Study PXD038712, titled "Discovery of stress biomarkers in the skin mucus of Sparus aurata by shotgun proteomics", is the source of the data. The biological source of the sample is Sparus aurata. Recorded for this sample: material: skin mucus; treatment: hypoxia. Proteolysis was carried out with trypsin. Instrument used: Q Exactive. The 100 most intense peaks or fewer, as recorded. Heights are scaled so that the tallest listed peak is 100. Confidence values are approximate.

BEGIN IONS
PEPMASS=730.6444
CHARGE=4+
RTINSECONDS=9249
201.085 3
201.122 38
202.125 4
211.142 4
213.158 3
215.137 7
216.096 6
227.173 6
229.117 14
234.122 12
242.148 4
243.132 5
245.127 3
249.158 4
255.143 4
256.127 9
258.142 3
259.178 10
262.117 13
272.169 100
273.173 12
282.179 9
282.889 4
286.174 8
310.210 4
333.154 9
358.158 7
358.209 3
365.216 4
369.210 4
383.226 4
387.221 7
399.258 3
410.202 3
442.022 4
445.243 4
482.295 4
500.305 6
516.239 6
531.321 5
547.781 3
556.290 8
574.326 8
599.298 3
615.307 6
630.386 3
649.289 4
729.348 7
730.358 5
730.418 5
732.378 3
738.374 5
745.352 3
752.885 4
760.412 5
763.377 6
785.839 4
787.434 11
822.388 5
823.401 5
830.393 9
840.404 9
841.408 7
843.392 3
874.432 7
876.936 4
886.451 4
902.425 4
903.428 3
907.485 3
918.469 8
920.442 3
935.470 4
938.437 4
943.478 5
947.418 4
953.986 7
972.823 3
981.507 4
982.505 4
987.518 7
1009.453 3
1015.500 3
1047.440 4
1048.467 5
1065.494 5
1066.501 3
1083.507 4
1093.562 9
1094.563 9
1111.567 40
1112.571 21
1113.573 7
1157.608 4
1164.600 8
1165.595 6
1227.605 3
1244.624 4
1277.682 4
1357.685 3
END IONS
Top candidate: NFATNTLGTYILTTALIPALTNVEDPR (probable)
Mods: none
Calculated mass: 2918.5389 Da
Precursor error: +3.3 ppm
Measured neutral mass: 2918.548 Da
Order not fixed by the main ion series: N1-F2, T4-T6, L7-T9, I11-I17, P18-A19, T21-N22, E24-D25, P26-R27
Identified fragments:
m/z 234.12: a2+
m/z 255.14: y2-NH3+
m/z 262.12: b2+
m/z 272.17: y2+
m/z 273.17: y2+ M+1
m/z 282.18: internal-IPA
m/z 286.17: internal-TAL
m/z 333.15: b3+
m/z 383.23: internal-PALT
m/z 387.22: internal-LTTA
m/z 399.26: internal-TALI
m/z 516.24: y4+
m/z 556.29: y10++
m/z 615.31: y5+
m/z 649.29: b6+
m/z 745.35: b7-NH3+
m/z 830.39: y7+
m/z 902.43: b9-H2O+
m/z 903.43: b9-H2O+ M+1
m/z 920.44: b9+
m/z 943.48: y8+
m/z 1065.49: b10-H2O+
m/z 1066.50: b10-H2O+ M+1
m/z 1083.51: b10+
m/z 1093.56: y10-H2O+
m/z 1094.56: y10-H2O+ M+1
m/z 1111.57: y10+
m/z 1112.57: y10+ M+1
m/z 1113.57: y10+ M+2